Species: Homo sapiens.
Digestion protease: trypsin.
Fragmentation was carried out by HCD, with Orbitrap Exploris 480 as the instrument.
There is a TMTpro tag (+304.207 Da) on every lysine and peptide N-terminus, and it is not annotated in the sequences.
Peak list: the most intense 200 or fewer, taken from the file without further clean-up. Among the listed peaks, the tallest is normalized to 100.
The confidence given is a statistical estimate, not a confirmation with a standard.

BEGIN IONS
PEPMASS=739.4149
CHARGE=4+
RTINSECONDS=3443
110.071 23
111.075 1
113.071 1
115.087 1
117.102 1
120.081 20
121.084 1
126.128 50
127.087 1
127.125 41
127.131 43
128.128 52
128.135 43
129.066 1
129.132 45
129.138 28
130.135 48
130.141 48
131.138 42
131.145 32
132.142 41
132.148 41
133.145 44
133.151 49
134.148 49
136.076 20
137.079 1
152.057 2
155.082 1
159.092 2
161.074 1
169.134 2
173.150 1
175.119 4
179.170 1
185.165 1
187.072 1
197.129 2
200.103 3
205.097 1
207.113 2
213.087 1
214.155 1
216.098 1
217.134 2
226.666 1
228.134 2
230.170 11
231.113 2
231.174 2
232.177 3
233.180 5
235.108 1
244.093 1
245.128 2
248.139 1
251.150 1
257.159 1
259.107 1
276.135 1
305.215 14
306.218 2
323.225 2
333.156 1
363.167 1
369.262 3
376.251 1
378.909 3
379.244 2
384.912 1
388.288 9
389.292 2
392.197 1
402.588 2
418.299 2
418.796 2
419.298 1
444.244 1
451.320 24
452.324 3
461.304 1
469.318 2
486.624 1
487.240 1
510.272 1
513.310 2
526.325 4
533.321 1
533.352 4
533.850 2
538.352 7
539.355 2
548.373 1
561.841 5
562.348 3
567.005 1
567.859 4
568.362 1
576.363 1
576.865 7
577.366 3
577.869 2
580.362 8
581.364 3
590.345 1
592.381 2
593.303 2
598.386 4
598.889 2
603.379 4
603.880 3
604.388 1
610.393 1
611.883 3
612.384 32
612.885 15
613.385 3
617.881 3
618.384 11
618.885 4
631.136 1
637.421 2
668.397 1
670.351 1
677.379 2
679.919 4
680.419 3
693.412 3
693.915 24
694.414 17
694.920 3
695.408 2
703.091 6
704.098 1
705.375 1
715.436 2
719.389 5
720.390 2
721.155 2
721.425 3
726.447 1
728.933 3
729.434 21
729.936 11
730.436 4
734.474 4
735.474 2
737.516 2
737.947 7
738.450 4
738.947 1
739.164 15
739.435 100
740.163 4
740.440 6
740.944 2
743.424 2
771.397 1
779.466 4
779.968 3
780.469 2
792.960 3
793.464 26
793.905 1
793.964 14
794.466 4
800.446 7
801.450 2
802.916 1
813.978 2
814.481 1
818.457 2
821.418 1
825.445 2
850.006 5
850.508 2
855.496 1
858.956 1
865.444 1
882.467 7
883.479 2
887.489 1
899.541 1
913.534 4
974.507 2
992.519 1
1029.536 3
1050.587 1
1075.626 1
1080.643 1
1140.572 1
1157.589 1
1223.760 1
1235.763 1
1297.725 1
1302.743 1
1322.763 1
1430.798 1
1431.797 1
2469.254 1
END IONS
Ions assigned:
* 451.32 = y1 +K
* 580.36 = y2 +E
* 825.45 = y4 +MN
* 882.47 = y5 +G
* 1029.54 = y6 +F
* 1157.59 = y7 +Q
* 737.52 = b1 +K
* 369.26 = b1++
* 469.32 = b3++ +VT
* 533.35 = b4++ +Q
* 576.87 = b5++ +S
* 1223.76 = b6 +A
* 612.38 = b6++
* 693.92 = b7++ +Y
* 729.43 = b8++ +A
* 793.46 = b9++ +Q
* 850.01 = b10++ +I
* 899.54 = b11++ +V
* 562.35 = y2-H2O
* 677.38 = y3-NH3
* 865.44 = y5-NH3
* 1140.57 = y7-NH3
* 567.86 = b5-H2O++
* 603.38 = b6-H2O++
* 200.10 = internal AQ
* 205.10 = internal FG
* 207.11 = internal AY-CO
* 216.10 = internal QS
* 228.13 = internal VQ
* 235.11 = internal AY
* 244.09 = internal NE
* 248.14 = internal QF-CO
* 276.14 = internal QF
* 333.16 = internal QFG
* 363.17 = internal YAQ
* 120.08 = immonium F
* 136.08 = immonium Y
* 305.22 = tag ion
* 126.13 = tag reporter
* 127.13 = tag reporter
* 127.13 = tag reporter
* 128.13 = tag reporter
* 128.14 = tag reporter
* 129.13 = tag reporter
* 129.14 = tag reporter
* 130.14 = tag reporter
* 130.14 = tag reporter
* 131.14 = tag reporter
* 131.15 = tag reporter
* 132.14 = tag reporter
* 132.15 = tag reporter
* 133.15 = tag reporter
* 133.15 = tag reporter
* 134.15 = tag reporter
* 121.08 = immonium F M+1
* 137.08 = immonium Y M+1
* 306.22 = tag ion M+1
* 452.32 = y1 M+1
* 533.85 = b4++ M+1
* 568.36 = b5-H2O++ M+1
* 577.37 = b5++ M+1
* 577.87 = b5++ M+2
* 581.36 = y2 M+1
* 603.88 = b6-H2O++ M+1
* 612.89 = b6++ M+1
* 613.39 = b6++ M+2
* 694.41 = b7++ M+1
* 694.92 = b7++ M+2
* 729.94 = b8++ M+1
* 730.44 = b8++ M+2
* 793.96 = b9++ M+1
* 794.47 = b9++ M+2
* 850.51 = b10++ M+1
Matches:
1) KVTQSAYAQIVQFGMNEK - firm
Modified residues: only the fixed ones | Chemical formula: C114[13C]21H219N27[15N]6O37S | Calculated mass: 2953.6517 Da | Error: -7.2 ppm | Bond coverage: 15 of 17 | Species: Homo sapiens | Precursor neutral mass: 2953.630 Da | Order taken from the database: V2-T3, M15-N16